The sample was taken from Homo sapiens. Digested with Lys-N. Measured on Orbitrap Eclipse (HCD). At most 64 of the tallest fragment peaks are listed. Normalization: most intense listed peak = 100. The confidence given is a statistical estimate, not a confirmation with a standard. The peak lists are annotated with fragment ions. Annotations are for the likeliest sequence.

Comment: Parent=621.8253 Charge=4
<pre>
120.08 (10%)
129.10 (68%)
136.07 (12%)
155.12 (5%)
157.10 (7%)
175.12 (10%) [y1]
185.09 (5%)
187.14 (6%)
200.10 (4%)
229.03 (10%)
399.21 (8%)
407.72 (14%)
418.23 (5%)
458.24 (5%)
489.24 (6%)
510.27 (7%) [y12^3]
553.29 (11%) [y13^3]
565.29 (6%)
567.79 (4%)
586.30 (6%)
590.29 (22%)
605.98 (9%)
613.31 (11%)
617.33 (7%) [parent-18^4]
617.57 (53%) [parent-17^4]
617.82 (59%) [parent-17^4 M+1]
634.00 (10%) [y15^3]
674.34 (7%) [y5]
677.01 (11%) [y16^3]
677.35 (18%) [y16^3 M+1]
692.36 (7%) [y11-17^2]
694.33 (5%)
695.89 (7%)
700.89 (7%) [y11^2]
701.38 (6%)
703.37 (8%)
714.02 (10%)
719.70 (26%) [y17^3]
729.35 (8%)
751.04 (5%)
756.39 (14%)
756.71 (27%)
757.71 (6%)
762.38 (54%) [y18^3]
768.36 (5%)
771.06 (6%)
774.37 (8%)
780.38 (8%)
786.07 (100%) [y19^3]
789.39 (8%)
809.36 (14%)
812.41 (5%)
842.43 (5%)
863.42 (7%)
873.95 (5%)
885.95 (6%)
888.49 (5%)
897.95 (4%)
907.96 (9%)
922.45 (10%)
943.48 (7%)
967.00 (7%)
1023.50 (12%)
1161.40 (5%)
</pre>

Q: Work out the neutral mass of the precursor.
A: 2483.272 Da, which is the difference m/z − 1.00728 multiplied by 4.

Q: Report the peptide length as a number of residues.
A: 20 amino acid residues.

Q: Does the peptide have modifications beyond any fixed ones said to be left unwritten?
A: No, nothing to report.

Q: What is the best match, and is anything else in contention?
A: KAQQELEEQTRRALELEQER
Reliability: firm, 99%
Probably mixed in: KNKDDQITLDEFKEAA [z=3] - 418.23 is y4, 565.29 is y5, 729.35 is b6, 809.36 is y7, 842.43 is b7, 922.45 is y8, 943.48 is b8, 1023.50 is y9